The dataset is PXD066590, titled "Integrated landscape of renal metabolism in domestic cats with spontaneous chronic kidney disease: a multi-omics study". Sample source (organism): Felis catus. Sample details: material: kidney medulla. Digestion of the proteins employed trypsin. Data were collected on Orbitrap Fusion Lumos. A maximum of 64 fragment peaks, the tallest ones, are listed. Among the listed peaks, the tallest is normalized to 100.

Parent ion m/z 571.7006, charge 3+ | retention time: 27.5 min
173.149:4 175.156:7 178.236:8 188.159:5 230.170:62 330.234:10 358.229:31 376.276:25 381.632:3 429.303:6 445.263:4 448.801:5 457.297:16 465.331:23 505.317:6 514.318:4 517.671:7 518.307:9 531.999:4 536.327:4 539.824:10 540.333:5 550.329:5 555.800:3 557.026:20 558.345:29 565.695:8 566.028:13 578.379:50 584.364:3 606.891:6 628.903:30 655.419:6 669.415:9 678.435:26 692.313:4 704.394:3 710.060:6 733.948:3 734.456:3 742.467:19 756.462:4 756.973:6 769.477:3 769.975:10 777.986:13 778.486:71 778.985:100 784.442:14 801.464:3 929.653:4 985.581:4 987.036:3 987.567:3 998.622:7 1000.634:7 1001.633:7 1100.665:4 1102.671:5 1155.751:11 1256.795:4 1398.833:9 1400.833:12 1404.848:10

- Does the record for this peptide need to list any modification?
  Yes, namely a TMT 6/10/11-plex tag on the N-terminus, a TMT 6/10/11-plex tag on K6 and a TMT 6/10/11-plex tag on K9.

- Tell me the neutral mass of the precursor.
  With 1.00728 as the proton mass, (m/z − 1.00728) × 3 = 1712.080 Da.

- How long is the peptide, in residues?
  A total of 9 residues.

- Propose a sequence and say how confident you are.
  [+229.1629]-QVTPEK[+229.1629]PVK[+229.1629] - high

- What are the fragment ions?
  y1	376.276
y4	929.653
y4^2+	465.331
y6	1155.751
y6^2+	578.379
y7	1256.795
y7^2+	628.903
y8^2+	678.435
b1	358.229
b2	457.297
b3	558.345
b5	784.442
b8^2+	669.415
b3-18	540.333
a1	330.234
a2	429.303
parent-18^3+	565.695
parent-17^3+	566.028
int PEK[+229.1629]	584.364
whole tag	230.170

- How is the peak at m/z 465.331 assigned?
  At m/z 465.331 the ion is y4^2+, which denotes the last 4 residues (KPVK), charge 2+.

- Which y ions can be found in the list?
  y1, y4, y6, y7 and y8.

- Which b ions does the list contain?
  b1, b2, b3, b5 and b8.

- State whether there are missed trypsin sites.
  Zero.